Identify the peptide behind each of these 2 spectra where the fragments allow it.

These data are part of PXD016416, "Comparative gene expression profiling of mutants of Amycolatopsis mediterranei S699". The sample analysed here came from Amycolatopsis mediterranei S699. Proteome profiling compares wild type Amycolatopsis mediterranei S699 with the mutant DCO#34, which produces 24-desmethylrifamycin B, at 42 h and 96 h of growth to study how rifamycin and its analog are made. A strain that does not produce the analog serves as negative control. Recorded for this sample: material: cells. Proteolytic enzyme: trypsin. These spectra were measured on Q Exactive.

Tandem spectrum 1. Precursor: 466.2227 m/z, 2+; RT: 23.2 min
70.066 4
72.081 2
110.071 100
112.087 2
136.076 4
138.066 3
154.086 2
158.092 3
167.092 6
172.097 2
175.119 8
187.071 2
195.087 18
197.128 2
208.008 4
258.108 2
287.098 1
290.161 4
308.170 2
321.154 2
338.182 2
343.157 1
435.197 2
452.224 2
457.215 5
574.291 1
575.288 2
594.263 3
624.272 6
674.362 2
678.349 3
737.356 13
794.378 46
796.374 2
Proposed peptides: {"HGLD[Carbamidomethyl]NYR": "90%"}
Molecular formula: C39H58N14O13
Source protein: Lysozyme C (LYZ, P00698)
Order taken from the database: none
Ion assignments: imm(H) = 110.071, imm(R-NH3) = 112.087, imm(Y) = 136.076, y1-NH3 = 158.092, a2 = 167.092, y1 = 175.119, b2 = 195.087, D[Carbamidomethyl]N internal = 287.098, b3-H2O = 290.161, b3 = 308.170, y2-NH3 = 321.154, y2 = 338.182, y3-NH3 = 435.197, y3 = 452.224, precursor-H2O^2+ = 457.215, b5 = 594.263, y4 = 624.272, y5 = 737.356, y6 = 794.378

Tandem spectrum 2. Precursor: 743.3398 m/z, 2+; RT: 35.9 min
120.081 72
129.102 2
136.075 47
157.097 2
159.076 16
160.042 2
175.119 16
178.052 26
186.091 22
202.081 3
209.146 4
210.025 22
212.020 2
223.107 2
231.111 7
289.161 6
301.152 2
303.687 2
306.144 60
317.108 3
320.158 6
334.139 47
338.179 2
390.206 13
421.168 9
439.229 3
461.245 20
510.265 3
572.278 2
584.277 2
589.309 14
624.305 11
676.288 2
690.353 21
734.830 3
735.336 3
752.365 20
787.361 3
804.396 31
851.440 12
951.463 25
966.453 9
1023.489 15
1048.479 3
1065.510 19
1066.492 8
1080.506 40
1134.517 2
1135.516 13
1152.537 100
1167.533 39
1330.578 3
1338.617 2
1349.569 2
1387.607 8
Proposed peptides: {"FE[Carbamidomethyl]SNFNTQATNR": "70%", "[Carbamidomethyl]-FESNFNTQATNR": "20%"}
The site of the modification is ambiguous.
Source protein: Lysozyme C (LYZ, P00698)
Ion assignments, taking the likeliest candidate: imm(F) = 120.081, y1 = 175.119, SN internal = 202.081, y2 = 289.161, TQA internal = 301.152, a2 = 306.144, b2 = 334.139, y3 = 390.206, b3 = 421.168, y4 = 461.245, y5-NH3 = 572.278, y5 = 589.309, y6 = 690.353, precursor-NH3^2+ = 734.830, precursor-NH3^2+ isotope = 735.336, y7-NH3 = 787.361, y7 = 804.396, y8 = 951.463, y9-NH3 = 1048.479, y9 = 1065.510, y10-H2O = 1134.517, y10-NH3 = 1135.516, y10 = 1152.537, y11 = 1338.617